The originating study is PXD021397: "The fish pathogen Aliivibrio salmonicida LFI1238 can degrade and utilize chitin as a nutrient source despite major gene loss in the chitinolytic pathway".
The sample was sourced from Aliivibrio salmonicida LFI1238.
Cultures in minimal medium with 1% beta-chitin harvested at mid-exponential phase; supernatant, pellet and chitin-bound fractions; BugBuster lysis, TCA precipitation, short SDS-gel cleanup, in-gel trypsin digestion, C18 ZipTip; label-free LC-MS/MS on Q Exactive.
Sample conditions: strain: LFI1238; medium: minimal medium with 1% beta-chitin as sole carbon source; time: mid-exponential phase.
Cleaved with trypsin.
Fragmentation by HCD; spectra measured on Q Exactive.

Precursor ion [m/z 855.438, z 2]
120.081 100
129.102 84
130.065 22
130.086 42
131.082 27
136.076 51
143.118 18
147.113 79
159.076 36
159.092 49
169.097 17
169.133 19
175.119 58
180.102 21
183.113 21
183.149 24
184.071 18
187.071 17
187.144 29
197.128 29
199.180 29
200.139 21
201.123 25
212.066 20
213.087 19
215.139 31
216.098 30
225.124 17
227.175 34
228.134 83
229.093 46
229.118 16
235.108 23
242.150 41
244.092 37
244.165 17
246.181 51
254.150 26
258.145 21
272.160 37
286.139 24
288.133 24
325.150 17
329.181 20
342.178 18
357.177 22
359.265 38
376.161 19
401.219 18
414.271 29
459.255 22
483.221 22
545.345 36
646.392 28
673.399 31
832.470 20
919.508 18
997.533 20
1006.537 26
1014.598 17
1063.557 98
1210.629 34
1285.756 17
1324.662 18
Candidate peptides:
1. SAINNFGSSWTWLVK (prob. 0.99)
PTMs: none
Theoretical neutral mass: 1708.8573 Da
Explained intensity: 47%
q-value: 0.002
From protein: Superoxide dismutase (sodB, B6ENP9)
Taxon: Aliivibrio salmonicida
Neutral mass: 1708.861 Da
Residues whose order the peaks leave open: S1-A2
Fragment matches:
- immonium F, 120.081
- y1-H2O, 129.102
- y1-NH3, 130.086
- a2, 131.082
- y1, 147.113
- b2, 159.076
- immonium W, 159.092
- a3, 244.165
- y2, 246.181
- b3-H2O, 254.150
- b3, 272.160
- int. INN, 342.178
- y3, 359.265
- int. NNF, 376.161
- int. TWL, 401.219
- b5-NH3, 483.221
- y4, 545.345
- y5, 646.392
- y6, 832.470
- y7, 919.508
- y8, 1006.537
- y9, 1063.557
- y10, 1210.629
- y11, 1324.662